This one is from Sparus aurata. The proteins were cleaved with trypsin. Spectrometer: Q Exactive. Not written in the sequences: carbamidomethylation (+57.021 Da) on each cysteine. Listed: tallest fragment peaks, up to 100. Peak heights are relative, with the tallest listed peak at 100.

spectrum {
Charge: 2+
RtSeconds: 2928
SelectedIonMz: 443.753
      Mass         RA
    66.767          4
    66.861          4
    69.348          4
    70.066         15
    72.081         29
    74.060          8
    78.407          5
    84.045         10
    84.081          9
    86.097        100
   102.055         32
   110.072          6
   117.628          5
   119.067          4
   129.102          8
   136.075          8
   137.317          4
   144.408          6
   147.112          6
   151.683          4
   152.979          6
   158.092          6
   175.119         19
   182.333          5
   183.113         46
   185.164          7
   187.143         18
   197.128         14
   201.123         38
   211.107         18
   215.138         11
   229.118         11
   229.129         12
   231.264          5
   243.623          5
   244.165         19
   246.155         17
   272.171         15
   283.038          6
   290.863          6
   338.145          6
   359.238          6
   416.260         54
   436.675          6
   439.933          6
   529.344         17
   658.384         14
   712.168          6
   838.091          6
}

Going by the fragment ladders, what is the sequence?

Given a precursor m/z of 443.753 and a charge of 2+, the neutral mass equals 885.491 Da.

Reading the y ions from the C-terminus, with water plus a proton (19.018) as the start:
y1 175.119: +156.101 = R
y2 246.155: +71.036 = A
y3 359.238: +113.083 = L/I
y4 416.260: +57.022 = G
y5 529.344: +113.084 = L/I
y6 658.384: +129.040 = E
How far from the last y ion to MH+? 228.11 = a gap that may be D + L/I, or E + V (this step gives no order)

Result: <gap 228.11>ELGLAR, incomplete where a mass is shown. Each L may be isoleucine.

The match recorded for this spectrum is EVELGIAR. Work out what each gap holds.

- EV: calculated 228.111, observed 228.11
Peptide mass: 885.492 Da (calculated).

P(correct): 0.99
Fragment assignments: 175.119 [y(1)] | 246.155 [y(2)] | 359.238 [y(3)] | 416.260 [y(4)] | 529.344 [y(5)] | 658.384 [y(6)] | 229.118 [b(2)] | 158.092 [y(1)-NH3] | 229.129 [y(2)-NH3] | 211.107 [b(2)-H2O] | 102.055 [a(1)] | 201.123 [a(2)] | 72.081 [imm(V)] | 84.045 [imm(E-H2O)] | 86.097 [imm(L/I)]